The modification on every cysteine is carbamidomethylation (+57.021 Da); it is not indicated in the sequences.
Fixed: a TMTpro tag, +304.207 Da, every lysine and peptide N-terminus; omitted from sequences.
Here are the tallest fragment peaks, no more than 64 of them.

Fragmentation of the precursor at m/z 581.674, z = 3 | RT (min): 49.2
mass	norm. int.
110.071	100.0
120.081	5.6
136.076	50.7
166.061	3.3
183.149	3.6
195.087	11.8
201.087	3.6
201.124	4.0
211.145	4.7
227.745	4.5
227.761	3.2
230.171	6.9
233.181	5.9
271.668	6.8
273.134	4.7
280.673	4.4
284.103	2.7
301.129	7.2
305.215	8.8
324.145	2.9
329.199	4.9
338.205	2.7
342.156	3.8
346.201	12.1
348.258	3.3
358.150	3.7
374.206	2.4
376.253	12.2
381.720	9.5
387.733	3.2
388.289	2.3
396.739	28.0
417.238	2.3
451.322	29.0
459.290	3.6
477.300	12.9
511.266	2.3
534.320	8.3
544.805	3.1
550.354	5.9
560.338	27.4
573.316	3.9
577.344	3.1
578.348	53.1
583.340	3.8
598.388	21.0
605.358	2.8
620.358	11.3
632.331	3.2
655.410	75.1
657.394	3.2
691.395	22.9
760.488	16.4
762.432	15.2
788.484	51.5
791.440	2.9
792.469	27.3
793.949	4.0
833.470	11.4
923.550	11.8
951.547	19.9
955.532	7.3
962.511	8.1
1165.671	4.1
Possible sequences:
  ATTPLYHGFK	0.99
PTMs: only the fixed ones
Cleavages seen: 8 of 9
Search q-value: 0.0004
Source protein: E3 ubiquitin-protein ligase UBR4 (UBR4, Q5T4S7)
Protein positions: 903-912
Residues whose order the peaks leave open: P4-L5
Identified fragments: 110.071: Imm-H | 120.081: Imm-F | 136.076: Imm-Y | 183.149: int. PL-CO | 195.087: int. HG | 211.145: int. PL | 273.134: int. YH-CO | 301.129: int. YH | 305.215: tag ion | 342.156: int. HGF | 348.258: a1 | 358.150: int. YHG | 374.206: int. PLY | 376.253: b1 | 396.739: y4^2+ | 451.322: y1 | 459.290: b2-H2O | 477.300: b2 | 511.266: int. PLYH | 544.805: b7^2+ | 550.354: a3 | 560.338: b3-H2O | 573.316: b8^2+ | 578.348: b3 | 583.340: y7^2+ | 598.388: y2 | 655.410: y3 | 657.394: b4-H2O | 760.488: a5 | 788.484: b5 | 792.469: y4 | 923.550: a6 | 951.547: b6 | 955.532: y5 | 1165.671: y7

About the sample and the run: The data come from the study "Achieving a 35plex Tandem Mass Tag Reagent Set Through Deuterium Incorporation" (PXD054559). Organism of origin: Homo sapiens. The sample: material: cells. Digest: trypsin. Ion dissociation was performed by HCD.